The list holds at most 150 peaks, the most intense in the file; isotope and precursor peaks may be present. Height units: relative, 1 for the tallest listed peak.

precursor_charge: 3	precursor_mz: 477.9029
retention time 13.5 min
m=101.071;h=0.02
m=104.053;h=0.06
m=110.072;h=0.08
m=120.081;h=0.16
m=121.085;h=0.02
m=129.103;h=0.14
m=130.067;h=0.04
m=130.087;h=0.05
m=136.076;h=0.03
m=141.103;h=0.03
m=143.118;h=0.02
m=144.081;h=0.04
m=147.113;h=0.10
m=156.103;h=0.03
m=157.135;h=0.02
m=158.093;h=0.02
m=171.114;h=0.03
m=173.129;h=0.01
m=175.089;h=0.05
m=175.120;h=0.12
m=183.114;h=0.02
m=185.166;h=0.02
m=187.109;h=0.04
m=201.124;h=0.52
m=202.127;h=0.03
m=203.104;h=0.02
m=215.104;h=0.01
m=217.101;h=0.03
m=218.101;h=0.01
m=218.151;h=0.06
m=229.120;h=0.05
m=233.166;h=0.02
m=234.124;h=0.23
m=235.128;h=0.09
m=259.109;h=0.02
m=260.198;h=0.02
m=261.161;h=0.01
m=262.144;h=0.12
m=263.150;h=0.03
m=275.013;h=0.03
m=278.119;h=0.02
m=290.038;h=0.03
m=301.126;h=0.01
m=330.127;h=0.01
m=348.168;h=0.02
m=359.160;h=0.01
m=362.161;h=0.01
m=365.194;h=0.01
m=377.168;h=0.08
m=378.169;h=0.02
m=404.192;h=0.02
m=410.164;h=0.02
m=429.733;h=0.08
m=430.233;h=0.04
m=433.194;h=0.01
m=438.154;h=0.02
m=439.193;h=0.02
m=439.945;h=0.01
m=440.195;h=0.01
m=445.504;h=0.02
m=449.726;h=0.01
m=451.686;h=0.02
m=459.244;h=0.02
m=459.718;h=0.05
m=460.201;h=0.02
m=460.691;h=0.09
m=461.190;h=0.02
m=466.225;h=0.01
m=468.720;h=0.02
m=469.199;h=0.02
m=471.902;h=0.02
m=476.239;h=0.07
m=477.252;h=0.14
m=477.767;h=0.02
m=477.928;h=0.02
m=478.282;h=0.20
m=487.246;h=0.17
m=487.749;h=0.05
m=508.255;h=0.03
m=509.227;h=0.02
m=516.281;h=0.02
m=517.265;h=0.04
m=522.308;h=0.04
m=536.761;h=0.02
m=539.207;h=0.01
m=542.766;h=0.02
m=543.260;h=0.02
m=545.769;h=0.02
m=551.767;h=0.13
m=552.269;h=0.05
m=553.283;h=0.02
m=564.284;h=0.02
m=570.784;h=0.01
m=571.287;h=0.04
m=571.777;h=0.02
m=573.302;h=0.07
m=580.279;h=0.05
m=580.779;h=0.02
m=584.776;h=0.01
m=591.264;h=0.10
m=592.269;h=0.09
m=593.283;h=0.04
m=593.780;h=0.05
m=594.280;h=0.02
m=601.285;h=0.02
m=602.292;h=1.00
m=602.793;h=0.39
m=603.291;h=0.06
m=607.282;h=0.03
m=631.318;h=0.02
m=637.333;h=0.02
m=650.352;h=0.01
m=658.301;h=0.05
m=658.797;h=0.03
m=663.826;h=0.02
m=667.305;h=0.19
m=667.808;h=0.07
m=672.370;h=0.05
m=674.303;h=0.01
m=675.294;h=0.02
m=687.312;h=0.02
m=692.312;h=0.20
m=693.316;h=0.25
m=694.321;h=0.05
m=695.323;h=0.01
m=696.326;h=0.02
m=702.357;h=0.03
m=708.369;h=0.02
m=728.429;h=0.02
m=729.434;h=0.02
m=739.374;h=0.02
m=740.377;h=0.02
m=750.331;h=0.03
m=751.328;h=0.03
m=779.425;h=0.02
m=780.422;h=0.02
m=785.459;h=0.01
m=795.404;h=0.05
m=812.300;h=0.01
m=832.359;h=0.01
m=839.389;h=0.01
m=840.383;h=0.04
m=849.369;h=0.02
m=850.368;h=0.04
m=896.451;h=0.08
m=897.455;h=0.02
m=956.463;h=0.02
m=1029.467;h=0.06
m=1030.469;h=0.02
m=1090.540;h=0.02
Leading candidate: DITEDRANLNDR
ID confidence: 99%
Error: +8.3 ppm | Share of listed intensity explained: 37% | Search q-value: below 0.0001 | Protein match: Methyl-accepting chemotaxis protein (DVU_0935, Q72DJ4) | Taxon: Nitratidesulfovibrio vulgaris | Precursor neutral mass: 1430.687 Da
Fragment assignments: y10 2+ at 602.29, a2 at 201.12, y10 2+ isotope at 602.79, y8 2+ at 487.25, y9 2+ at 551.77, y1 at 175.12, y7 2+ at 429.73, y10 2+ 2nd isotope at 603.29, b2 at 229.12, y10-NH3 2+ at 593.78, y8 2+ isotope at 487.75, y9 2+ isotope at 552.27, y7 2+ isotope at 430.23, y10-H2O 2+ at 593.28, a2 isotope at 202.13, y6 at 702.36, y10-NH3 2+ isotope at 594.28, b10 2+ at 571.78, y8-NH3 at 956.46, y9-H2O 2+ at 542.77, parent-H2O 3+ at 471.90, y9-NH3 2+ at 543.26, y3 at 404.19, y1-NH3 at 158.09, y5 at 631.32
Likely also present: NFTDVDDK (2+), giving y1 at 147.11, y3 at 377.17, y4 at 476.24, y5 at 591.26, y6 at 692.31

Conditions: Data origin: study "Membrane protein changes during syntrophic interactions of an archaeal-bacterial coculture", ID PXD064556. The study covers Nitratidesulfovibrio vulgaris str. Hildenborough and Methanococcus maripaludis S2. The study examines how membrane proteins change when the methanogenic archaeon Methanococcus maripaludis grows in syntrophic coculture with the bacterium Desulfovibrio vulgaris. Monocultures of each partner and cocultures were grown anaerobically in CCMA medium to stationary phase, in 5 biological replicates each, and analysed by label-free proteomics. Recorded for this sample: material: whole cells; medium: CCMA medium, anaerobic, 37 °C; time: stationary phase. Protease: trypsin. Instrument: Orbitrap Exploris 480, HCD.